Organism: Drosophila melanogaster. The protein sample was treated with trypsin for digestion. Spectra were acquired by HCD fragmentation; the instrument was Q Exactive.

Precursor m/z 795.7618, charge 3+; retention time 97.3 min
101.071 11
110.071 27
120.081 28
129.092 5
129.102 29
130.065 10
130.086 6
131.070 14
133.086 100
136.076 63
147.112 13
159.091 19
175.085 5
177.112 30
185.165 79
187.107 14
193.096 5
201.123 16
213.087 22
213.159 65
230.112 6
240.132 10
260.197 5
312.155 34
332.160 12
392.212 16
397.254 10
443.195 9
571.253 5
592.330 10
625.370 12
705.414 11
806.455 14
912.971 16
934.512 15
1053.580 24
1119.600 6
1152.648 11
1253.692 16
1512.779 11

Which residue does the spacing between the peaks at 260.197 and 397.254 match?
The gap amounts to 137.057; the matching residue is histidine (H) at residue mass 137.059.

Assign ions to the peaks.
147.112	y1+ +K
260.197	y2+ +I
397.254	y3+ +H
625.370	y5+ +VE
1053.580	y9+
1152.648	y10+ +V
1253.692	y11+ +T
1512.779	y13+ +MQ
806.455	y14++ +V
213.159	b2+ +VI
129.102	y1-H2O+
130.086	y1-NH3+
185.165	a2+
187.107	int VS
201.123	int TV
213.087	int PD
230.112	int QT
312.155	int PDV
443.195	int PDVM
571.253	int PDVMQ
101.071	Imm-Q
110.071	Imm-H
136.076	Imm-Y

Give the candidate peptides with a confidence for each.
VIVSYPDVMQTVSDLLVEHIK (prob. 99%)

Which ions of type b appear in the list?
b2.